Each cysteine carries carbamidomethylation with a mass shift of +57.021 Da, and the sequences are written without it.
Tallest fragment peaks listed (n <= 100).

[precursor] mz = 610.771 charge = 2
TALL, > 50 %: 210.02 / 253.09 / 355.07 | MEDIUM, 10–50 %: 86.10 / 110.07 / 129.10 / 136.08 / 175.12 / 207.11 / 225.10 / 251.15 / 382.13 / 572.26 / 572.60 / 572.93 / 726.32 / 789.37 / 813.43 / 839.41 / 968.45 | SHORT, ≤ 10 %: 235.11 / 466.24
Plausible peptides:
  DHELMEAYGR: 99%
Modifications: none
Formula: C51H77N15O18S
Intensity explained: 52%
Cleavages seen: 4 of 9
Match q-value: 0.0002
Organism: Pseudomonas putida
Neutral mass: 1219.527 Da
Order taken from the database: D1-H2, L4-E6, A7-G9
Ions assigned: 253.09 (b2) | 968.45 (y8) | 136.08 (Imm-Y) | 86.10 (Imm-L/I) | 207.11 (internal AY-CO) | 382.13 (b3) | 110.07 (Imm-H) | 839.41 (y7) | 175.12 (y1) | 225.10 (a2) | 235.11 (internal AY) | 466.24 (y4)

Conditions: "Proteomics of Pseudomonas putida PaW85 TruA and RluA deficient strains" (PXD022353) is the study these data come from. The sample is from Pseudomonas putida KT2440. Recorded for this sample: strain: PaW85 (KT2440 isogenic); material: whole cells; genotype: truA deletion; medium: M9 glucose + casamino acids; time: mid-log phase. The sample was digested using trypsin. Measured on LTQ Orbitrap XL.